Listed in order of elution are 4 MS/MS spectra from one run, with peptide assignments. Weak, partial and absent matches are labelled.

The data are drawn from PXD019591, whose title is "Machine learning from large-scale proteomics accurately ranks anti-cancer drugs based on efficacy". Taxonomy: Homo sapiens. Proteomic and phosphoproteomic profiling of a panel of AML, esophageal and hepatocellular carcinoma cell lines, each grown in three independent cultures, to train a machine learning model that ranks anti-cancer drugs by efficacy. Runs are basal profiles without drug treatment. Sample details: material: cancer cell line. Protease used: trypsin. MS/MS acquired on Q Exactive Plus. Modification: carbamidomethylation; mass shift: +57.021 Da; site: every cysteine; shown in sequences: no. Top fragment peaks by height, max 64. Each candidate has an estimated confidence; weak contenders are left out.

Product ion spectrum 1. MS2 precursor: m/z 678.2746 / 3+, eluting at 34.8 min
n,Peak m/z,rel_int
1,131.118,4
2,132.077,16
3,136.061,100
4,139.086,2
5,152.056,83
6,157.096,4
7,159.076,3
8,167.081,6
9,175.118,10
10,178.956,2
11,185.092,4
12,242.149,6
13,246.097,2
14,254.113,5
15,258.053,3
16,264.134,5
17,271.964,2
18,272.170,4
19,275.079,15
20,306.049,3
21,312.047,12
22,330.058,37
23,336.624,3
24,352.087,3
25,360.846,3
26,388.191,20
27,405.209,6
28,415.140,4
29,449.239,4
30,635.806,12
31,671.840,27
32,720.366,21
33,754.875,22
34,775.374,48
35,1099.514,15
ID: NCSASTSQAS(+79.97)PSPCITER
Confidence: 0.65
Could also be: NCSASTSQASPS(+79.97)PCITER, probability 0.20
The peaks do not settle the modification site.
Annotation under the best match:
175.118  y1
258.053  b2-NH3
275.079  b2
352.087  S(+79.97)PS internal
388.191  y6²⁺
405.209  y3
415.140  b4-H2O
775.374  y6
1099.514  y10-H3PO4

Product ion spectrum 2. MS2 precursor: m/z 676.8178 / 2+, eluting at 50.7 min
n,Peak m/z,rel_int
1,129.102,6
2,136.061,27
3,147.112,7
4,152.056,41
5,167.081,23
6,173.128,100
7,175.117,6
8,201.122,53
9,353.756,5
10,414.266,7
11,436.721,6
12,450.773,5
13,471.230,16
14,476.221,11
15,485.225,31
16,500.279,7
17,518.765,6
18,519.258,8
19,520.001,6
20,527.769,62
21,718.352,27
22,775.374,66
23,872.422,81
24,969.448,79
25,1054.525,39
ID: SILS(+79.97)PGGSCGPIK
Confidence: 0.99
Annotation:
129.102  y1-H2O
147.112  y1
173.128  a2
201.122  b2
414.266  y4
436.721  y9²⁺
471.230  y10-H3PO4²⁺
527.769  y11-H3PO4²⁺
718.352  y7
775.374  y8
872.422  y9
1054.525  y11-H3PO4

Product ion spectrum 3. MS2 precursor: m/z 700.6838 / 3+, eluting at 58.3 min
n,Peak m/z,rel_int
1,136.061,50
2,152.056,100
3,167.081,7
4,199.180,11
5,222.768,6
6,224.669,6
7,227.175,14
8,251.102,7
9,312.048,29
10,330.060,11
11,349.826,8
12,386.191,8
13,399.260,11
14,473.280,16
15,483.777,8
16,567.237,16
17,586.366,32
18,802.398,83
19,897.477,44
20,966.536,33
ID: ILATPPQEDAPS(+79.97)VDIANIR
Confidence: 0.90
Annotation:
199.180  a2
227.175  b2
399.260  b4
473.280  y4
483.777  y9-H3PO4²⁺
567.237  PPQED internal
586.366  y5
802.398  y15-H3PO4²⁺
966.536  y9-H3PO4

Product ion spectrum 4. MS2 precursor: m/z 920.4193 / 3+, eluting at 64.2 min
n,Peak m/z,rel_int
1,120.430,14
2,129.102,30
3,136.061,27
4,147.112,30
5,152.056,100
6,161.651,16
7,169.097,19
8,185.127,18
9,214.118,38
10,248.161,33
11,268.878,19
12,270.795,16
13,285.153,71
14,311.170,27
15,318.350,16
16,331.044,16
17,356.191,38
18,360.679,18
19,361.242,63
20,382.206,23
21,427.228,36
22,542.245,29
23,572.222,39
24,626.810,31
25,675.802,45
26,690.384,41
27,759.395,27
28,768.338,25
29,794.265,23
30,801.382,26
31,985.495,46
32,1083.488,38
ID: AAAAAAAATMALAAPSS(+79.97)PTPES(+79.97)PTMLTK
Confidence: 0.50
Could also be: AAAAAAAATMALAAPSSPT(+79.97)PES(+79.97)PTMLTK, probability 0.15; AAAAAAAAT(+79.97)MALAAPSSPTPES(+79.97)PTMLTK, probability 0.15; AAAAAAAATMALAAPS(+79.97)SPTPES(+79.97)PTMLTK, probability 0.10
The peaks do not settle the modification site.
Annotation under the best match:
129.102  y1-H2O
147.112  y1
169.097  AP internal
185.127  AL internal
214.118  b3
248.161  y2
285.153  b4
356.191  b5
361.242  y3
427.228  b6
542.245  y9²⁺
675.802  y12-H3PO4²⁺
690.384  y6
759.395  y7-H3PO4
801.382  b10
985.495  b12
1083.488  y9